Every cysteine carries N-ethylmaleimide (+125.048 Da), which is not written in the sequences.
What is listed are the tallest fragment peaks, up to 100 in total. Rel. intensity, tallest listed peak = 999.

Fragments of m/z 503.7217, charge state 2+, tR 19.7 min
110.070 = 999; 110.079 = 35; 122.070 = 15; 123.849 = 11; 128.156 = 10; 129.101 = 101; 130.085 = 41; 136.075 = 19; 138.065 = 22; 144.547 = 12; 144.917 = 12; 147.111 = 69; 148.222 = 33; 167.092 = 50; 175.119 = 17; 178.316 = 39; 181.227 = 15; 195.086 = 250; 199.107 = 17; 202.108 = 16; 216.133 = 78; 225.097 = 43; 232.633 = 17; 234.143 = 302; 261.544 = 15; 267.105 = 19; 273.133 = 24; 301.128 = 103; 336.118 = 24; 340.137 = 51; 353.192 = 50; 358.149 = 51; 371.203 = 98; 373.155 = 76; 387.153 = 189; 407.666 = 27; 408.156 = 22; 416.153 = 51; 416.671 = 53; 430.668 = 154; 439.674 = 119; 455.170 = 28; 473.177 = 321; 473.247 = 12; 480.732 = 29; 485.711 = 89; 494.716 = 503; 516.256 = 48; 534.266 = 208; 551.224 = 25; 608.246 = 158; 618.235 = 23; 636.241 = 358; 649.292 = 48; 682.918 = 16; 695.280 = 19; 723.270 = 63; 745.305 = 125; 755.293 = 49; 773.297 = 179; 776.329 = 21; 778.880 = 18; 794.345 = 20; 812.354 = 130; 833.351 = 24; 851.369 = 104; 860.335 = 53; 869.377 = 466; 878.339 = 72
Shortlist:
  HGYDYHSK, 99%
PTMs: none
Molecular formula: C45H59N13O14
Calculated monoisotopic mass: 1005.4304 Da
Mass error: -1.6 ppm
Cleavages seen: 7 of 7
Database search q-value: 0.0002
Observed mass: 1005.429 Da
Order not shown by the fragments: none
Fragment matches: {"110.070": "imm(H)", "129.101": "y1-H2O", "130.085": "y1-NH3", "136.075": "imm(Y)", "147.111": "y1", "167.092": "a2", "195.086": "b2", "216.133": "y2-H2O", "225.097": "int HS", "234.143": "y2", "273.133": "int YH-CO", "301.128": "int YH", "336.118": "int GYD", "340.137": "b3-H2O", "353.192": "y3-H2O", "358.149": "b3", "371.203": "y3", "387.153": "b6++", "416.153": "int DYH", "430.668": "b7++", "455.170": "b4-H2O", "473.177": "b4", "494.716": "parent-H2O++", "516.256": "y4-H2O", "534.266": "y4", "608.246": "a5", "618.235": "b5-H2O", "636.241": "b5", "649.292": "y5", "745.305": "a6", "755.293": "b6-H2O", "773.297": "b6", "794.345": "y6-H2O", "812.354": "y6", "851.369": "y7-H2O", "860.335": "b7", "869.377": "y7"}

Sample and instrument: The study's record names Yarrowia lipolytica and Rhodotorula toruloides. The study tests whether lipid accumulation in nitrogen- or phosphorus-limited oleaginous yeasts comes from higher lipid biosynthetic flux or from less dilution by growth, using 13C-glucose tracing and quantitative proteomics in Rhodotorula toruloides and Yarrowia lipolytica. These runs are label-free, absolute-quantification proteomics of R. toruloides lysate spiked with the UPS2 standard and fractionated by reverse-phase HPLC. Experimental condition: strain: IFO0880; material: cells; method: label-free data-dependent acquisition, Orbitrap Fusion Lumos. Digestion of the proteins employed trypsin. Which fragmentation method? HCD.